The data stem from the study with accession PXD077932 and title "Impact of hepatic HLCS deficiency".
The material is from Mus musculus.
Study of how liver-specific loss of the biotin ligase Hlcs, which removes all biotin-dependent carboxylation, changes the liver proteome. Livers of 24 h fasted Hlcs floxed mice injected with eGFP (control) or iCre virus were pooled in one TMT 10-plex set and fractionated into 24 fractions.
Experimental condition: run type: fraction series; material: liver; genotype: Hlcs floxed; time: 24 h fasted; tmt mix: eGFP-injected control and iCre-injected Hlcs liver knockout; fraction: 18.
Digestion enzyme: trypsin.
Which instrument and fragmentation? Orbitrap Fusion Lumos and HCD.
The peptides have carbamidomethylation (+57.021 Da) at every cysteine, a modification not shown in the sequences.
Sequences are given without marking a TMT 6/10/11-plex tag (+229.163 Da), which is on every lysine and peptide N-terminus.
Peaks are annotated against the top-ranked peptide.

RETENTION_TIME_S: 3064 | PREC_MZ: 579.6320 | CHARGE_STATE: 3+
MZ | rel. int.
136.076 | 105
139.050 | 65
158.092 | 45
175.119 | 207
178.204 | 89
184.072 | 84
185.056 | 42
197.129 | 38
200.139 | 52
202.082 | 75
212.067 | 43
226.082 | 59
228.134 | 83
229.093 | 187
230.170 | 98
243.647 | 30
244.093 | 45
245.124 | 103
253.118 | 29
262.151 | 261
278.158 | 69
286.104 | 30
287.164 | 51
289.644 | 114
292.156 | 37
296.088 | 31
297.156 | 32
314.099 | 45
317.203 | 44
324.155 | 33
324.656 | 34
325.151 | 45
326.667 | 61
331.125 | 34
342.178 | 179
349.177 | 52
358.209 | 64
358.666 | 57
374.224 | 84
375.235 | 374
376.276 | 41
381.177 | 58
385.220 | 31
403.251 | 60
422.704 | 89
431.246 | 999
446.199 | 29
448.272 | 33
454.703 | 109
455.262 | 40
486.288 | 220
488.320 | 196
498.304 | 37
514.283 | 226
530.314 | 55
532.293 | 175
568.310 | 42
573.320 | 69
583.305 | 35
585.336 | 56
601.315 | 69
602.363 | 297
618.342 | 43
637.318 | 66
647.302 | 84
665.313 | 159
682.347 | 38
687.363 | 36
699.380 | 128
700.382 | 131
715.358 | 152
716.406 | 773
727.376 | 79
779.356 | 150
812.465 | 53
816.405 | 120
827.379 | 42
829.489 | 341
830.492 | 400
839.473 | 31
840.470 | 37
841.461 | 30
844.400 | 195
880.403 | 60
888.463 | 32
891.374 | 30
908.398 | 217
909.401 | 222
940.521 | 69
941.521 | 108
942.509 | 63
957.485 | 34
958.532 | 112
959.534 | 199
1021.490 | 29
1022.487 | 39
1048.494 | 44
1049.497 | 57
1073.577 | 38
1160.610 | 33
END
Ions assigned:
ion	m/z
y1-NH3	158.092
y1	175.119
int(SN-H2O)	184.072
int(LN-CO)	200.139
int(SN)	202.082
int(NE-H2O)	226.082
int(LN)	228.134
int(NN)	229.093
tag ion	230.170
int(NE)	244.093
y2-NH3	245.124
y2	262.151
b1	317.203
int(SNE)	331.125
int(LNN)	342.178
y3-NH3	358.209
b2	374.224
y3	375.235
a3	403.251
b3	431.246
int(LNNI)	455.262
y4	488.320
b4-CH4SO	514.283
y5-NH3	585.336
b5-CH4SO	601.315
y5	602.363
a5	637.318
b5-H2O	647.302
b5	665.313
y6-NH3	699.380
b6-CH4SO	715.358
y6	716.406
b6	779.356
y7-NH3	812.465
y7	829.489
b7-CH4SO	844.400
a7	880.403
b7-NH3	891.374
b7	908.398
b7 13C	909.401
y8-H2O	940.521
b8-CH4SO	957.485
y8	958.532
b8	1021.490
Peptide: SGGM[+15.9949]SNELNNIISR [99%]
Elemental formula: C67[13C]4H122N21[15N]O26S; Monoisotopic mass: 1735.8726 Da; Share of listed intensity explained: 65%; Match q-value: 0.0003; Protein match: ATP-citrate synthase (Acly, Q91V92); Residues: 653-666; Observed mass: 1735.874 Da